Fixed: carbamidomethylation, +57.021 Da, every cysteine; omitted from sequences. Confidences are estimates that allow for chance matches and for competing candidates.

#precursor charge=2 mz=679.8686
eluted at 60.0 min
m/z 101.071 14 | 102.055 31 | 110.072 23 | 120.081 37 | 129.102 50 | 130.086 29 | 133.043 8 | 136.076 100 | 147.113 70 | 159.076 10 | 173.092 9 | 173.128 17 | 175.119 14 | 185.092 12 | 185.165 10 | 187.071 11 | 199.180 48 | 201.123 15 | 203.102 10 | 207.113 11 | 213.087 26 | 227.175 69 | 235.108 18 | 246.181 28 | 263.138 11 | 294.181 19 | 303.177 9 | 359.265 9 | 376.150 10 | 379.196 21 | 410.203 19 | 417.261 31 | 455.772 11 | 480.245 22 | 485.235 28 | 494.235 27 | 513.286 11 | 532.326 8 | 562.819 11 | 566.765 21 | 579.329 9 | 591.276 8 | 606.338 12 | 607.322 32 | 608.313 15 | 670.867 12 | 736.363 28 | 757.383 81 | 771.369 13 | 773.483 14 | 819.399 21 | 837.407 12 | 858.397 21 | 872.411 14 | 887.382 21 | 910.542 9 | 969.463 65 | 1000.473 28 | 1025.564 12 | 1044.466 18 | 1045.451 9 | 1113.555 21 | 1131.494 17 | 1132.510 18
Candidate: FSVDHTAEILVK
ID confidence: firm, 99%
PTMs: none; Chemical formula: C62H99N15O19; Calculated mass: 1357.7242 Da; Share of listed intensity explained: 32%; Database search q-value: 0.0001; Organism: Giardia intestinalis; Neutral mass: 1357.723 Da; Residues whose order the peaks leave open: T6-E8
Explained peaks:
m/z 101.071 14 ? | 102.055 31 E immonium | 110.072 23 H immonium | 120.081 37 F immonium | 129.102 50 y1-H2O | 130.086 29 y1-NH3 | 133.043 8 ? | 136.076 100 ? | 147.113 70 y1 | 159.076 10 ? | 173.092 9 ? | 173.128 17 ? | 175.119 14 ? | 185.092 12 ? | 185.165 10 ? | 187.071 11 ? | 199.180 48 ? | 201.123 15 ? | 203.102 10 ? | 207.113 11 a2 | 213.087 26 ? | 227.175 69 ? | 235.108 18 b2 | 246.181 28 y2 | 263.138 11 ? | 294.181 19 ? | 303.177 9 ? | 359.265 9 y3 | 376.150 10 ? | 379.196 21 ? | 410.203 19 ? | 417.261 31 ? | 455.772 11 y8²⁺ | 480.245 22 ? | 485.235 28 ? | 494.235 27 ? | 513.286 11 y9²⁺ | 532.326 8 ? | 562.819 11 y10²⁺ | 566.765 21 ? | 579.329 9 ? | 591.276 8 ? | 606.338 12 y11²⁺ | 607.322 32 ? | 608.313 15 ? | 670.867 12 parent-H2O²⁺ | 736.363 28 ? | 757.383 81 ? | 771.369 13 ? | 773.483 14 y7 | 819.399 21 ? | 837.407 12 ? | 858.397 21 ? | 872.411 14 ? | 887.382 21 b8 | 910.542 9 y8 | 969.463 65 ? | 1000.473 28 b9 | 1025.564 12 y9 | 1044.466 18 ? | 1045.451 9 ? | 1113.555 21 b10 | 1131.494 17 ? | 1132.510 18 ?

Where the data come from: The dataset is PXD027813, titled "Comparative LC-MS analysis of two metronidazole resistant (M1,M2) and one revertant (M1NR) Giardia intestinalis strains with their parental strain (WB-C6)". The material is from Giardia lamblia ATCC 50803. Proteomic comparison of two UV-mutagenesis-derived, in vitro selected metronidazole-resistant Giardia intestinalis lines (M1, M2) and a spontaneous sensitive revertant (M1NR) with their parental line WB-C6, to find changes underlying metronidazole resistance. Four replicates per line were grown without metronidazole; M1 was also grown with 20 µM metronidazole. Conditions of this sample: material: trophozoite cells; medium: TYI-S-33; strain: WB-C6; genotype: parental, metronidazole sensitive. Digestion was done with trypsin. Fragmentation: HCD; instrument: Q Exactive Plus.